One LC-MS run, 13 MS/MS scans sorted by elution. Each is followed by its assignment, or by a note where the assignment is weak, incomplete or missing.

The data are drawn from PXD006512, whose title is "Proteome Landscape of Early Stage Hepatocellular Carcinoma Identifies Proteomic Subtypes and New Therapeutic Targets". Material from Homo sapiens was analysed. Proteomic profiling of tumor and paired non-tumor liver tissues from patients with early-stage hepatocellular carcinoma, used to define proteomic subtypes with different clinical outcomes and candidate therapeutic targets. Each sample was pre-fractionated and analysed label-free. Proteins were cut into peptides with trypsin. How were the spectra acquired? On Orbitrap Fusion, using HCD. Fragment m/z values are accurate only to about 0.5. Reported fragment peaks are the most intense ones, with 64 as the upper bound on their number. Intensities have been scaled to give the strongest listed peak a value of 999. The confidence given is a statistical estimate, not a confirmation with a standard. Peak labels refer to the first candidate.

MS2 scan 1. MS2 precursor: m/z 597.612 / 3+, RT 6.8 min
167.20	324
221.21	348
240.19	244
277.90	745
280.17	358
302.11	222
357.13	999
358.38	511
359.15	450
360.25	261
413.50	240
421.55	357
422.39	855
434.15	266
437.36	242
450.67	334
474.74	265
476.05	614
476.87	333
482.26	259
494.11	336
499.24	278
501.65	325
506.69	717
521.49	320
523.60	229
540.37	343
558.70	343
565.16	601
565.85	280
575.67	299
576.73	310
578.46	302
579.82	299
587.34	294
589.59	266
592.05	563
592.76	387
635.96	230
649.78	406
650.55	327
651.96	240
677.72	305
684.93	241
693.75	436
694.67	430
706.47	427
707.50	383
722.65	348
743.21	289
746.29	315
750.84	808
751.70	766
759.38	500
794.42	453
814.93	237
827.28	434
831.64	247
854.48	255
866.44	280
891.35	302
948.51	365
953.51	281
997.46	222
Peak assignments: 422.39 [y_9++], 592.05 [precursor-H2O+++], 759.38 [y_16++], 794.42 [b_8+], 706.47 [y_8+], 948.51 [b_10+], 450.67 [y_10++], 521.49 [y_5+], 891.35 [b_9+], 499.24 [y_11++], 437.36 [b_9-H2O++], 413.50 [y_9-H2O++], 635.96 [b_14++], 997.46 [y_11+]
Interpretation: GDTPGH[+57.0215]ATPGHGGATSSAR
Conf.: low, 60%
Other contenders: something else, low, 40%

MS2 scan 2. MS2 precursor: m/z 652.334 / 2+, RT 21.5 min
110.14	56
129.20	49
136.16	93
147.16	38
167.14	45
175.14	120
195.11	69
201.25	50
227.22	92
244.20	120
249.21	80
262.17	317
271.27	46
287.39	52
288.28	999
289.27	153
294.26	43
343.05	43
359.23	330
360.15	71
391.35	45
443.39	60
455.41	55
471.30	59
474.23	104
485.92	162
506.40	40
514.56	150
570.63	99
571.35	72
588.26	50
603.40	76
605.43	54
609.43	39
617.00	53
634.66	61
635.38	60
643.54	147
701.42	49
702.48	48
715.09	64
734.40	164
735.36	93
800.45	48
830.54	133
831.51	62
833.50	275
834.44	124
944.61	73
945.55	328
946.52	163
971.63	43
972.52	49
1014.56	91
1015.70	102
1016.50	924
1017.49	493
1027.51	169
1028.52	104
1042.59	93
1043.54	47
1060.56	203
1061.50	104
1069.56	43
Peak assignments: 288.28 [y_2+], 1016.50 [b_9+], 1017.49 [b_9+ isotope], 359.23 [b_3+], 945.55 [y_8+], 1060.56 [y_9+], 946.52 [y_8+ isotope], 643.54 [precursor-H2O++], 830.54 [y_7+], 244.20 [b_2+], 175.14 [y_1+], 474.23 [b_4+], 1061.50 [y_9+ isotope], 1042.59 [y_9-H2O+], 227.22 [b_2-NH3+], 603.40 [y_5+], 360.15 [b_3+ isotope], 831.51 [y_7+ isotope], 701.42 [b_6+], 800.45 [b_7+], 271.27 [y_2-NH3+]
Interpretation: SRN[+0.9840]DQVVTDLR
Conf.: high, 99%
Calculated mass: 1302.6528 Da

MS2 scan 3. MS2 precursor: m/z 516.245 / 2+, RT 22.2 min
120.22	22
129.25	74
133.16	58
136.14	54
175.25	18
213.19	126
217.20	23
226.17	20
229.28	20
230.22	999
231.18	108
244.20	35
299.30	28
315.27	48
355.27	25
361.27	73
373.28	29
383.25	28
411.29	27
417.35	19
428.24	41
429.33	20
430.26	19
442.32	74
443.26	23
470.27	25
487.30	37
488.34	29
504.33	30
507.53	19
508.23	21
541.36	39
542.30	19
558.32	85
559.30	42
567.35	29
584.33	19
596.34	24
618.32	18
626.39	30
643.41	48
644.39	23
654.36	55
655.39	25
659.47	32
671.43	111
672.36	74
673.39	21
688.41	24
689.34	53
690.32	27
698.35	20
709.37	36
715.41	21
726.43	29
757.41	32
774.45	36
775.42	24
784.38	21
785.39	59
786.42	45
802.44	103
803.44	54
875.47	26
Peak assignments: 230.22 [y_2+], 213.19 [y_2-NH3+], 671.43 [b_6+], 802.44 [b_7+], 558.32 [b_5+], 361.27 [y_3+], 785.39 [b_7-NH3+], 133.16 [y_1+], 654.36 [b_6-NH3+], 803.44 [b_7+ isotope], 643.41 [a_6+], 559.30 [b_5+ isotope], 541.36 [b_5-NH3+], 487.30 [b_4+], 774.45 [a_7+], 244.20 [b_2+], 659.47 [y_6+], 373.28 [b_3+], 355.27 [b_3-H2O+], 470.27 [b_4-NH3+], 655.39 [b_6-NH3+ isotope], 784.38 [b_7-H2O+], 226.17 [b_2-H2O+]
Interpretation: DKENALMPN
Conf.: high, 99%
Calculated mass: 1030.4753 Da

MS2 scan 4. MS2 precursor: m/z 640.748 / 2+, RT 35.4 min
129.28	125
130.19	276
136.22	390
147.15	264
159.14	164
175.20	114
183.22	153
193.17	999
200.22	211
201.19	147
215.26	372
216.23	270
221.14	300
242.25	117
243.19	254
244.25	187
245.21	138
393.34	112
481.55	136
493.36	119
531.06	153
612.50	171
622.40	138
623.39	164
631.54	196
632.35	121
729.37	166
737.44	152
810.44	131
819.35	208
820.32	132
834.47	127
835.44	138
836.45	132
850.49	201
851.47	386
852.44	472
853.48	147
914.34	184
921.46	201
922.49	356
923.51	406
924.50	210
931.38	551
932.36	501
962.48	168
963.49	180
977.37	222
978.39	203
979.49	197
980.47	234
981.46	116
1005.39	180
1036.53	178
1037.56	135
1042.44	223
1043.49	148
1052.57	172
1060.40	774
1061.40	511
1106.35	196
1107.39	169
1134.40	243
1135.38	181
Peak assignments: 193.17 [a_2+], 1060.40 [y_8+], 931.38 [y_7+], 1061.40 [y_8+ isotope], 136.22 [Imm-Y], 221.14 [b_2+], 147.15 [y_1+], 1134.40 [b_9+], 1042.44 [y_8-H2O+], 977.37 [a_8+], 819.35 [b_7+], 914.34 [y_7-NH3+], 1135.38 [b_9+ isotope], 1005.39 [b_8+], 612.50 [y_9++], 159.14 [Imm-W], 1043.49 [y_8-H2O+ isotope], 820.32 [b_7+ isotope]
Interpretation: GYESDMNWEK, carrying a sodium ion in place of a proton (+21.982 Da) at an undetermined site
Conf.: fairly high, 90%

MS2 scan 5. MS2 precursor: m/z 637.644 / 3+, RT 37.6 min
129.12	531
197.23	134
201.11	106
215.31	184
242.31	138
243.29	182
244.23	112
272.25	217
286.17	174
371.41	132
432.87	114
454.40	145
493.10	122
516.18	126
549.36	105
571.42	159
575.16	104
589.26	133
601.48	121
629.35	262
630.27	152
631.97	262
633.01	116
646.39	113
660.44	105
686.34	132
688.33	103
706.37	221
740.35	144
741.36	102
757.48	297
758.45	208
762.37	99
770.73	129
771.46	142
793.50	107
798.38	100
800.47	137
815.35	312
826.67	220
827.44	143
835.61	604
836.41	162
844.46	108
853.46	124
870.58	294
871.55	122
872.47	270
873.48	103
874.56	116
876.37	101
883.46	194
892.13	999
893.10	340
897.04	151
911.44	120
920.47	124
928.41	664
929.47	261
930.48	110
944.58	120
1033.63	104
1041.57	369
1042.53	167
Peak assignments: none
Interpretation: unknown

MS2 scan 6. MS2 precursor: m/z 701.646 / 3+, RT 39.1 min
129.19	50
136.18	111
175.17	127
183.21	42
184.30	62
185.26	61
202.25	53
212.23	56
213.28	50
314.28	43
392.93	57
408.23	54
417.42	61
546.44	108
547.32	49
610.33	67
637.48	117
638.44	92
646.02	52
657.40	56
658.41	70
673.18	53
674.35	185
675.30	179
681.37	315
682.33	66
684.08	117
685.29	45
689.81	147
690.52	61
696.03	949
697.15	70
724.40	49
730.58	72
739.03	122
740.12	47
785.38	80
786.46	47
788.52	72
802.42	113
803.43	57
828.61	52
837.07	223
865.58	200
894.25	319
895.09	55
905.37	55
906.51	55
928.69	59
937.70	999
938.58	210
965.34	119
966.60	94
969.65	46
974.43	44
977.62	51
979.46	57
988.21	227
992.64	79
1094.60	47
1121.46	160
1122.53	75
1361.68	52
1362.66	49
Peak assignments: none
Interpretation: no peptide assigned

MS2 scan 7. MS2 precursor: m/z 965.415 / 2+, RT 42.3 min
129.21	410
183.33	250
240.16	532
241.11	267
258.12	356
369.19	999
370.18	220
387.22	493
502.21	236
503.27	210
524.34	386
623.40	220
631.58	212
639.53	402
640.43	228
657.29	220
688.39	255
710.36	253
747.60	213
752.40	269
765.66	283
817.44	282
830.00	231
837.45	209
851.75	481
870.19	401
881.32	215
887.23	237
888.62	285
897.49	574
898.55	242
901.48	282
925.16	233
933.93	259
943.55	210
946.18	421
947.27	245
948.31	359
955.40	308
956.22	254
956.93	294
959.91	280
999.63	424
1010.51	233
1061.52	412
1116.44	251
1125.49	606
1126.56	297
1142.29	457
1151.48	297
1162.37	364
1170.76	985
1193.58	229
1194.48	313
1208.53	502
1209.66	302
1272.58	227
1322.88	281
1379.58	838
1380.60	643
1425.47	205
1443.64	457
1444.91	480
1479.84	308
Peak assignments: 369.19 [b_3-H2O+], 1125.49 [y_9+], 240.16 [b_2-H2O+], 387.22 [b_3+], 1443.64 [y_12+], 524.34 [y_4+], 258.12 [b_2+], 1126.56 [y_9+ isotope], 901.48 [b_8-H2O+], 752.40 [y_6+], 1010.51 [y_8+], 1272.58 [y_10+ or b_11-H2O+], 657.29 [b_6+], 881.32 [y_7+]
Interpretation: EQEVGNFDEEIDTTM[+15.9949]R at M+1
Conf.: high, 99%
Calculated mass: 1927.8106 Da

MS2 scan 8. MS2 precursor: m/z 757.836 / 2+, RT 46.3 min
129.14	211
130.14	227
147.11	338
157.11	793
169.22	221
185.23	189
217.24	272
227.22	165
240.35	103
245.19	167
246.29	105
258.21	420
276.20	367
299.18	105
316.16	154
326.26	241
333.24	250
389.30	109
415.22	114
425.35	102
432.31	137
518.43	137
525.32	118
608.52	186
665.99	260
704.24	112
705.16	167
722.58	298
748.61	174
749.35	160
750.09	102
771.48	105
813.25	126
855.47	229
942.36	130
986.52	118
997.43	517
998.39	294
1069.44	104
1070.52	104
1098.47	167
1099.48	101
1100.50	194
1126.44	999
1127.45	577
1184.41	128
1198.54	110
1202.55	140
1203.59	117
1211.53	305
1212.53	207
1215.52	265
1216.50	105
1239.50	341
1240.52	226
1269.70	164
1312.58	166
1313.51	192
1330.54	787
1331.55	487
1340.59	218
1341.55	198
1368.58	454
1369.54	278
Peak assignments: 1126.44 [b_10+], 157.11 [a_2+], 1330.54 [y_11+], 1127.45 [b_10+ isotope], 997.43 [b_9+], 1331.55 [y_11+ isotope], 1368.58 [b_12+], 276.20 [y_2+], 1239.50 [b_11+], 147.11 [y_1+], 722.58 [y_12++], 998.39 [b_9+ isotope], 1369.54 [b_12+ isotope], 1215.52 [y_10+], 665.99 [y_11++], 855.47 [y_7+], 130.14 [y_1-NH3+], 1240.52 [b_11+ isotope], 1340.59 [a_12+], 129.14 [y_1-H2O+], 1100.50 [y_9+], 1313.51 [y_11-NH3+], 185.23 [b_2+], 608.52 [y_10++], 1098.47 [a_10+], 1312.58 [y_11-H2O+], 518.43 [y_4+], 986.52 [y_8+], 415.22 [b_4+], 1198.54 [y_10-NH3+], 389.30 [y_3+], 1216.50 [y_10+ isotope]
Interpretation: AIDDNMSLDEIEK with a sodium ion in place of a proton (+21.982 Da); the site is not settled
Conf.: fairly high, 90%

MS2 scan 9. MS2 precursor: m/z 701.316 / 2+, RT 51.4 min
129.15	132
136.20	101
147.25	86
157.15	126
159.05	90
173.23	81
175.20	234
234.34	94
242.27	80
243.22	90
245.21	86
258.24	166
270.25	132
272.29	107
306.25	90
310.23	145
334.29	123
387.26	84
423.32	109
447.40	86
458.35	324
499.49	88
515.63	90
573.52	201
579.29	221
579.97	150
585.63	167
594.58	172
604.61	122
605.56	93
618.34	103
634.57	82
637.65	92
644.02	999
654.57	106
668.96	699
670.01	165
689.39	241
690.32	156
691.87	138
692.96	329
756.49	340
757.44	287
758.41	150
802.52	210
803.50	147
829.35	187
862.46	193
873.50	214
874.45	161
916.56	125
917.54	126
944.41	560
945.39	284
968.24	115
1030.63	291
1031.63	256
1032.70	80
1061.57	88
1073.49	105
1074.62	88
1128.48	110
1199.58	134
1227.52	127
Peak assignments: 644.02 [y_11++], 944.41 [b_8+], 458.35 [y_4+], 945.39 [b_8+ isotope], 175.20 [y_1+], 579.29 [b_5+], 573.52 [y_5+], 829.35 [b_7+], 1199.58 [a_11+], 1227.52 [b_11+], 157.15 [y_1-H2O+], 1128.48 [b_10+], 136.20 [Imm-Y], 245.21 [b_2+], 387.26 [y_3+]
Interpretation: DEGNYLDDALVR and a sodium ion in place of a proton (+21.982 Da), position not fixed by the fragments
Conf.: fairly high, 90%

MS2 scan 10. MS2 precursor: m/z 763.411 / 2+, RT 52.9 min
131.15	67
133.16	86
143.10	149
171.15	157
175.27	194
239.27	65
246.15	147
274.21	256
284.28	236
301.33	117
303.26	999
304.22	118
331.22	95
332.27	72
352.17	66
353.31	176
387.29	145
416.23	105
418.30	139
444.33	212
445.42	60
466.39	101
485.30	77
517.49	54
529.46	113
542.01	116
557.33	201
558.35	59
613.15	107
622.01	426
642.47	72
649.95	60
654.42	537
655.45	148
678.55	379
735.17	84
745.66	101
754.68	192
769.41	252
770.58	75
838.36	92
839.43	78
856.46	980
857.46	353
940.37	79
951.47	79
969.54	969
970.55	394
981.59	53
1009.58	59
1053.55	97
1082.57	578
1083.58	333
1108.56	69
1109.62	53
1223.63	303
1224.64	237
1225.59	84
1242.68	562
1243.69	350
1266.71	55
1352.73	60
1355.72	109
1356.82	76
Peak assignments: 303.26 [y_2+], 856.46 [y_7+], 969.54 [y_8+], 1082.57 [y_9+], 1242.68 [y_10+], 654.42 [y_5+], 622.01 [y_10++], 970.55 [y_8+ isotope], 678.55 [y_11++], 857.46 [y_7+ isotope], 1243.69 [y_10+ isotope], 1083.58 [y_9+ isotope], 1223.63 [b_11+], 769.41 [y_6+], 284.28 [b_3+], 444.33 [b_4+], 557.33 [b_5+], 175.27 [y_1+], 754.68 [precursor-H2O++], 171.15 [b_2+], 143.10 [a_2+], 655.45 [y_5+ isotope], 418.30 [y_3+], 542.01 [y_9++], 1355.72 [y_11+], 416.23 [a_4+], 838.36 [y_7-H2O+], 735.17 [y_12++], 951.47 [y_8-H2O+], 485.30 [y_8++], 1356.82 [y_11+ isotope], 770.58 [y_6+ isotope], 642.47 [a_6+], 1108.56 [b_10+], 445.42 [b_4+ isotope], 558.35 [b_5+ isotope], 1009.58 [b_9+], 517.49 [y_4+], 981.59 [a_9+], 1109.62 [b_10+ isotope]
Interpretation: GLLC[+57.0215]LLSDHVDKR
Conf.: high, 99%
Calculated mass: 1524.8082 Da

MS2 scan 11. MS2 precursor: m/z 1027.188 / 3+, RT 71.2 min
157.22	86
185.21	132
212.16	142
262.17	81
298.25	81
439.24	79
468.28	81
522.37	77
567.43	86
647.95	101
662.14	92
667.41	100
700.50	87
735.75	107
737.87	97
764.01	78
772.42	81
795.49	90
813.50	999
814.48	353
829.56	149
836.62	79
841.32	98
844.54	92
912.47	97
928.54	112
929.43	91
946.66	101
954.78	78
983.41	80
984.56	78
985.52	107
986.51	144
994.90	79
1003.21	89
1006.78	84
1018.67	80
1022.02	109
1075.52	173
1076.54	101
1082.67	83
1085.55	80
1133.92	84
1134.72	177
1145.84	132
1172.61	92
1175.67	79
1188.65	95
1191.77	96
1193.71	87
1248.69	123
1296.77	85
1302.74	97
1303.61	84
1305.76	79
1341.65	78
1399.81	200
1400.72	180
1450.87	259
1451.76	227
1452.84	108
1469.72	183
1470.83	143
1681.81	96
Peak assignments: 813.50 [y_7+], 814.48 [y_7+ isotope], 1399.81 [y_12+], 1469.72 [b_13+], 1400.72 [y_12+ isotope], 1075.52 [y_9+], 1470.83 [b_13+ isotope], 185.21 [b_2+], 928.54 [y_8+], 735.75 [b_13++], 946.66 [b_17++], 841.32 [b_15++], 1302.74 [y_11+], 1191.77 [y_20++], 1188.65 [y_10+], 662.14 [b_12++], 795.49 [y_7-H2O+], 1003.21 [b_18++], 700.50 [y_12++], 1193.71 [b_11+], 157.22 [a_2+], 567.43 [b_6-H2O+], 1303.61 [y_11+ isotope], 262.17 [y_2+], 468.28 [b_5-H2O+], 298.25 [b_3+], 1175.67 [b_11-H2O+], 1305.76 [b_12-NH3+], 1341.65 [y_23++], 522.37 [y_4+]
Interpretation: ALLTSVLHDDKEFPNPNIFDPGHFLDK
Conf.: high, 99%
Calculated mass: 3078.5451 Da

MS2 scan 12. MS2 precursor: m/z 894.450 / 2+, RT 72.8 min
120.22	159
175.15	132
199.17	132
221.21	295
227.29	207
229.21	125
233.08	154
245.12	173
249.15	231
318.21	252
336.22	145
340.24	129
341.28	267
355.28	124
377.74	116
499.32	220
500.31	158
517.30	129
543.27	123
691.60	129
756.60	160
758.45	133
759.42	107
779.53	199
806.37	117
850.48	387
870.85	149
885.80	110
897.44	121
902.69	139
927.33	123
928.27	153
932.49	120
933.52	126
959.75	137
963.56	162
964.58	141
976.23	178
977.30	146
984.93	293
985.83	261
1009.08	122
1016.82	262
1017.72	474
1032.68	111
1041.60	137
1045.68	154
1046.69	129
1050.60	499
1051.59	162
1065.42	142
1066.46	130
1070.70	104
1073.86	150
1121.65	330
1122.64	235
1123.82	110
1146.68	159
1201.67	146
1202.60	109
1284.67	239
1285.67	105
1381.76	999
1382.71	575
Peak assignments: 1381.76 [y_12+], 1382.71 [y_12+ isotope], 1050.60 [y_9+], 850.48 [y_7+], 1121.65 [y_10+], 221.21 [a_2+], 318.21 [b_3-H2O+], 1284.67 [y_11+], 1122.64 [y_10+ isotope], 249.15 [b_2+], 779.53 [y_6+], 963.56 [y_8+], 1051.59 [y_9+ isotope], 120.22 [Imm-F], 336.22 [b_3+], 175.15 [y_1+], 691.60 [y_12++], 1285.67 [y_11+ isotope]
Interpretation: TFSAPYASLASELFQR
Conf.: high, 99%
Calculated mass: 1786.8890 Da

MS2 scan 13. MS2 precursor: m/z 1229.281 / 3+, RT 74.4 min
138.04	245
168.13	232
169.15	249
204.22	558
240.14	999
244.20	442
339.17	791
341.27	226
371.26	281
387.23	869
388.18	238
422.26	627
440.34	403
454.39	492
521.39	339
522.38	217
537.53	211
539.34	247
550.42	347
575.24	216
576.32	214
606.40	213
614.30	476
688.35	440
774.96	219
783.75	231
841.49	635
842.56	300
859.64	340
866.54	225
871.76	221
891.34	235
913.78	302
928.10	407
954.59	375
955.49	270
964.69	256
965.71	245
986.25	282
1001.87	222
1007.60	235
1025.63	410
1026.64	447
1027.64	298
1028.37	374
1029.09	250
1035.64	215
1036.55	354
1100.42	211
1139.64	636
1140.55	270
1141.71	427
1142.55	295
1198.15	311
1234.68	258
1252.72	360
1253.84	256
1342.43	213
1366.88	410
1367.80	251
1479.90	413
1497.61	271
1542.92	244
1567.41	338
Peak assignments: 1139.64 [y_10+], 841.49 [y_7+], 422.26 [b_5-H2O+], 454.39 [y_4+], 614.30 [y_5+], 244.20 [y_2+], 1479.90 [y_13+], 1366.88 [y_12+ or b_27++], 1025.63 [y_9+], 440.34 [b_5+], 954.59 [y_8+], 1252.72 [y_11+], 521.39 [b_6-H2O+], 842.56 [y_7+ isotope], 1497.61 [y_27++], 955.49 [y_8+ isotope], 1140.55 [y_10+ isotope], 1234.68 [y_11-H2O+], 1253.84 [y_11+ isotope], 539.34 [b_6+], 1007.60 [y_9-H2O+], 341.27 [a_4+]
Interpretation: TVPAAVPGIC[+57.0215]FLSGGM[+15.9949]SEEDATLNLNAINLC[+57.0215]PLPK
Conf.: fairly high, 85%
Other contenders: something else, very low, 15%
Calculated mass: 3684.8201 Da